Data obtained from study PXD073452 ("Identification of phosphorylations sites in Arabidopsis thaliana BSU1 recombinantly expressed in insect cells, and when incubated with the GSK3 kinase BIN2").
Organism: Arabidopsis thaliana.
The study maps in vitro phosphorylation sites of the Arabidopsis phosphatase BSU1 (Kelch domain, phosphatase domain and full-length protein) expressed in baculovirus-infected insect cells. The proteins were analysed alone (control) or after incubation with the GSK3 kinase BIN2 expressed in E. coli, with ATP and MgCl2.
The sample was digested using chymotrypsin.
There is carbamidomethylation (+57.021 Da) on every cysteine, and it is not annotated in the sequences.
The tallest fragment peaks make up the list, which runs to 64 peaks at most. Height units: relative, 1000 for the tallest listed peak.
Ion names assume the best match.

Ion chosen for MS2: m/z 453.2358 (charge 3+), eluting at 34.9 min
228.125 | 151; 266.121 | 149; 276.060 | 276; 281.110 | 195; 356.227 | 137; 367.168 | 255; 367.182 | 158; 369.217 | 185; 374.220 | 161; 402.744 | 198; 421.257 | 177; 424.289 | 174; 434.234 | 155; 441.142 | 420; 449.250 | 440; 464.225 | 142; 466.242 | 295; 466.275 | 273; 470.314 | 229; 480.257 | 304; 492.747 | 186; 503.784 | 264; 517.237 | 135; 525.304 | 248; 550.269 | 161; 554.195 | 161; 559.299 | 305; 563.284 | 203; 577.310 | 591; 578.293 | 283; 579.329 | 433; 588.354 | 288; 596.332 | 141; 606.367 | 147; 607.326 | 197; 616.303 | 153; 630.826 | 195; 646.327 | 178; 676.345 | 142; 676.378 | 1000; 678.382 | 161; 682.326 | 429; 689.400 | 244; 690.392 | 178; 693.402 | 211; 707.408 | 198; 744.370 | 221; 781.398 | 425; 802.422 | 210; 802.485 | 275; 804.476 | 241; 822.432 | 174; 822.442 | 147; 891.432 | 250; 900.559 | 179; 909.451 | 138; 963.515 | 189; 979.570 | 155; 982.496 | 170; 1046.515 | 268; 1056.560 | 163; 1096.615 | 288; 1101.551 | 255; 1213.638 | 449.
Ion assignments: 281.11 y2, 356.23 internal-QVK, 402.74 b7(2+), 421.26 a4, 441.14 y3, 449.25 b4, 466.24 internal-THQV, 480.26 internal-LTHQ, 559.30 b5-H2O, 577.31 b5, 630.83 y10(2+), 676.38 b6, 682.33 y5, 781.40 y6, 804.48 b7, 891.43 y7-H2O, 909.45 y7, 1046.52 y8
Leading candidate: PLTHQVKICDF
Probability: 0.50
Runners-up: PLTHQVKLCDF 0.50
Observed mass: 1356.686 Da